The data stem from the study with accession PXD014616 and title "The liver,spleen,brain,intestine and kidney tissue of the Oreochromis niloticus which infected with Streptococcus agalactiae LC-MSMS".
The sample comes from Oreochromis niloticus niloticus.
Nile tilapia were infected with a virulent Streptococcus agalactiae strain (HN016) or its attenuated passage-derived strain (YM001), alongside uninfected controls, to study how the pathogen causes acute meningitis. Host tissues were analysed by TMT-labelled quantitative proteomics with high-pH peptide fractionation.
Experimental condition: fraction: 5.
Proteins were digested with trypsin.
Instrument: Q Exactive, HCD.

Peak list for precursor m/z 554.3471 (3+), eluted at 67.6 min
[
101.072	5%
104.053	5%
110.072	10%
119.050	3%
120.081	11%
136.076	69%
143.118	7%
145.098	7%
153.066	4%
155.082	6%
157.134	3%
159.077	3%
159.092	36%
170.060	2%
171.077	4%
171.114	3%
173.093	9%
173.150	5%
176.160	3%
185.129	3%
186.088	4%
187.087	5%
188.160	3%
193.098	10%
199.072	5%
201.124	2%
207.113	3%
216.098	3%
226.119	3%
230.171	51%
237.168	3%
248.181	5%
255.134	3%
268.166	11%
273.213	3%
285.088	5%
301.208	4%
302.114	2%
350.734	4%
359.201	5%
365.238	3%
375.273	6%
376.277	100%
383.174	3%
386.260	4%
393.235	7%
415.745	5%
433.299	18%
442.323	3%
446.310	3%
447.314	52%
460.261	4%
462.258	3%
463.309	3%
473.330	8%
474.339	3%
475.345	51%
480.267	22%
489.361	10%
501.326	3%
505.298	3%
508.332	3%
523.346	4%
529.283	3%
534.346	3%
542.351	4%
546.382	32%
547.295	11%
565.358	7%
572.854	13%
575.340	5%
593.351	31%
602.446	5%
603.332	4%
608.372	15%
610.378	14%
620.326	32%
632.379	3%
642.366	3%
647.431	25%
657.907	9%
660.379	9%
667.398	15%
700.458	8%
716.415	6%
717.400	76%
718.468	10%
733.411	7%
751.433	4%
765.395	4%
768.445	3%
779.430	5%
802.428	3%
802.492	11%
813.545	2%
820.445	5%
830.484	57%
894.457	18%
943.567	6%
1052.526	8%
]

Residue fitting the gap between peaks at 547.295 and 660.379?
Subtraction gives 113.084, which matches the residue mass of leucine or isoleucine (L/I) (113.084).

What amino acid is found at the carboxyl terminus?
That is lysine (K).

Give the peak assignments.
376.277 -> y1, 475.345 -> y2, 546.382 -> y3, 647.431 -> y4, 718.468 -> y5, 460.261 -> b2, 547.295 -> b3, 660.379 -> b4, 717.400 -> b5, 830.484 -> b6, 943.567 -> b7, 700.458 -> y5-H2O, 350.734 -> y5-H2O(2+), 813.545 -> y6-H2O, 529.283 -> b3-H2O, 642.366 -> b4-H2O, 632.379 -> a4, 802.492 -> a6, 230.171 -> intact tag

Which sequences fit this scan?
  [+229.1629]-ETSIGILATAVK[+229.1629] [secure]

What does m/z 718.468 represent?
The signal at m/z 718.468 corresponds to y5, namely the last 5 residues (ATAVK), charge 1+.

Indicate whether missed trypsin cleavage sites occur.
It has none.

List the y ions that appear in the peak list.
y1, y2, y3, y4 and y5.